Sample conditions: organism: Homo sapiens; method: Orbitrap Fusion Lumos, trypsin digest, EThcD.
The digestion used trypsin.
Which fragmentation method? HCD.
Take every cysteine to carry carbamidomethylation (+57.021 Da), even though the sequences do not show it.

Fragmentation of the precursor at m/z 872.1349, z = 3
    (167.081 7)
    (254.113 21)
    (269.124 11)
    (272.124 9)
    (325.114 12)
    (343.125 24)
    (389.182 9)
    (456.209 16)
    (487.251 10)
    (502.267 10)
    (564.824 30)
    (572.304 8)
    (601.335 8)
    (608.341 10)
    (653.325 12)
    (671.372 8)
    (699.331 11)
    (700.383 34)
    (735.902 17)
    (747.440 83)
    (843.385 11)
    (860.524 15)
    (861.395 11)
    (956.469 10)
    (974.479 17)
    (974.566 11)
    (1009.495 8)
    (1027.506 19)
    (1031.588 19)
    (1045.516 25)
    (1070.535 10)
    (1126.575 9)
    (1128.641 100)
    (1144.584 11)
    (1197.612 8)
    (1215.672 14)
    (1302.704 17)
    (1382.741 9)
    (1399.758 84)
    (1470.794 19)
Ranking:
1) DGSTITGTQLAVAPSSPGNLPYQLVK - high
Chemical formula: C115H188N30O39
Precursor error: +6.8 ppm
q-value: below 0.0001
What each peak is:
  1128.641 y10
  1399.758 y13
  747.440 y6
  700.383 y13++
  564.824 y10++
  1045.516 b11
  343.125 b4-H2O
  254.113 internal-PSS-H2O
  1027.506 b11-H2O
  1470.794 y14
  1031.588 y9
  1302.704 y12
  735.902 y14++
  974.479 b10
  456.209 b5-H2O
  860.524 y7
  1215.672 y11
  861.395 b9
  843.385 b9-H2O
  269.124 internal-PGN
  974.566 y8
  1144.584 b12
  956.469 b10-H2O
  608.341 y11++
  502.267 internal-LPYQ
  1126.575 b12-H2O
  389.182 internal-PYQ
  272.124 internal-PSS
  1382.741 y13-NH3
  1197.612 b13-H2O
  601.335 internal-PYQLV